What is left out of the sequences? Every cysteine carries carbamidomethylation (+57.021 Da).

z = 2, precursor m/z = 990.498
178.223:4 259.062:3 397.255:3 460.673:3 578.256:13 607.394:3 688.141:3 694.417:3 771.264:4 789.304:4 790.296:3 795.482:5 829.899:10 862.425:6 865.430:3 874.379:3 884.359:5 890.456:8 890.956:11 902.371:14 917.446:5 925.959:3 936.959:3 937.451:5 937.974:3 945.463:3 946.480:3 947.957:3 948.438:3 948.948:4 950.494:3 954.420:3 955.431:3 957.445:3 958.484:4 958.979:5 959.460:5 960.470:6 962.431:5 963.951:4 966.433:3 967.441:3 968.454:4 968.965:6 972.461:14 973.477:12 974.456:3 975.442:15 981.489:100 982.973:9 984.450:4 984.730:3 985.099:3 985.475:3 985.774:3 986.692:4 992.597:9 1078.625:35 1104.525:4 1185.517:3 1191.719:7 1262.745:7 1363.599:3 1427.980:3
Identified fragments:
* 981.489 = precursor-H2O++
* 1078.625 = y10
* 902.371 = b9
* 890.956 = y17++ M+1
* 890.456 = y17++
* 1191.719 = y11
* 1262.745 = y12
* 795.482 = y7
* 917.446 = b18++
* 884.359 = b9-H2O
* 771.264 = b8-H2O
* 607.394 = y5
* 694.417 = y6
* 925.959 = y18++
* 397.255 = y3
* 1185.517 = b12
Interpretation: EAGNGCEAISPVTSPLHLK - confident, 99%
Calculated monoisotopic mass: 1978.9782 Da
Neutral mass: 1978.981 Da

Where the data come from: Sample details: run type: standard. Fragmentation was carried out by HCD. The peptides are synthetic standards.